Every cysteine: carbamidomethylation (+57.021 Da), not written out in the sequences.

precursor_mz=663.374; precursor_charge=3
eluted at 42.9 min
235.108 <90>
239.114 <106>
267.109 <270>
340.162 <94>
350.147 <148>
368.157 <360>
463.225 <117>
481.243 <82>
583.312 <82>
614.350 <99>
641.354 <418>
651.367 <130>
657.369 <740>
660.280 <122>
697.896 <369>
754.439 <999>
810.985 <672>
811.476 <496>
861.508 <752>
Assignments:
641.354 y(10)++
697.896 y(11)++
754.439 y(12)++
810.985 y(13)++
861.508 y(14)++
267.109 b(2)
368.157 b(3)
481.243 b(4)
583.312 y(9)-NH3++
350.147 b(3)-H2O
463.225 b(4)-H2O
239.114 a(2)
340.162 a(3)
657.369 prec-H2O+++
Likeliest peptide: [+42.0106]-SHTILLVQPTK[+114.0429]RPEGR
Posterior probability: 90%
Runners-up: none
Modified residues: acetylation on the N-terminus and a diglycine remnant of ubiquitin on K11
Elemental formula: C86H146N28O26
Monoisotopic mass: 1987.0963 Da
Explained intensity: 85%
Backbone bonds with an ion: 5 of 15
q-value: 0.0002
Taxon: Mus musculus
Residues the ladder does not order: S1-H2, V7-R16

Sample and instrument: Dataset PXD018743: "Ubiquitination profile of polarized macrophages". Organism(s): Mus musculus. Urea lysis, DTT reduction, iodoacetamide alkylation, trypsin digestion, C18 desalting, K-ε-GG antibody enrichment (PTMScan); nanoLC on 30 cm C18 column, Q Exactive Plus data-dependent top 10, positive mode. Protease for the digest: trypsin. The fragmentation method was HCD.